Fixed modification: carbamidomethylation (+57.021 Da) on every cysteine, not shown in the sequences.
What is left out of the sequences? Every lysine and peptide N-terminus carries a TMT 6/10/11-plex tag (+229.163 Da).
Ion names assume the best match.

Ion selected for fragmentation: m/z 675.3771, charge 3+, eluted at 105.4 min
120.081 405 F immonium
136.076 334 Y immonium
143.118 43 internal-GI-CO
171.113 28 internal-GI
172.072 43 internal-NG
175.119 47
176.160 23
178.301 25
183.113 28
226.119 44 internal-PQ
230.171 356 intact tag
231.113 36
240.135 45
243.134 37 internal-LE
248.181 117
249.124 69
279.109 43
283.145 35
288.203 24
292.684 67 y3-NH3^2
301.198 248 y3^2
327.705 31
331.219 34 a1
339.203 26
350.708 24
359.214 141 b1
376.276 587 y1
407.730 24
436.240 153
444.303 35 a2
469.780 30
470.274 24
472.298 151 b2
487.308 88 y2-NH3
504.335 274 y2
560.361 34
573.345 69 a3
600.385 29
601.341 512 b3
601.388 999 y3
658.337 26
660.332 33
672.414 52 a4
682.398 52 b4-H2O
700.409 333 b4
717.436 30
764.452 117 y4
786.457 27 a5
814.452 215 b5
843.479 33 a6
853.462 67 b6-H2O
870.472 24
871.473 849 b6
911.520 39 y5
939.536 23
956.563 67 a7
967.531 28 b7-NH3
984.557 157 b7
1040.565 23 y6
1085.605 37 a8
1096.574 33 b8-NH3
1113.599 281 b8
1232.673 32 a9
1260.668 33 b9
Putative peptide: ELEVNGIEFYPQK
Confidence: confident
Competing matches: nothing close
Modified residues: only the fixed ones
Calculated mass: 2023.1032 Da
Source protein: Neuronal-specific septin-3 (Septin3, Q9Z1S5)
Taxon: Mus musculus
Residues whose order the peaks leave open: none

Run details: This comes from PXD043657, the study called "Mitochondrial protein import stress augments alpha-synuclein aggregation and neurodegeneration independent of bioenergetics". Sample from Mus musculus. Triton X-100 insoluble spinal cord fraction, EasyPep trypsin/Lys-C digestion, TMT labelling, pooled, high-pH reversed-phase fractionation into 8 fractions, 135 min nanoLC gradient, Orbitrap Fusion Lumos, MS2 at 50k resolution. Recorded for this sample: material: spinal cord, Triton X-100 insoluble fraction; extract: 0.5% Triton X-100 insoluble fraction. For digestion, trypsin was used. The instrument in this experiment was Orbitrap Fusion Lumos.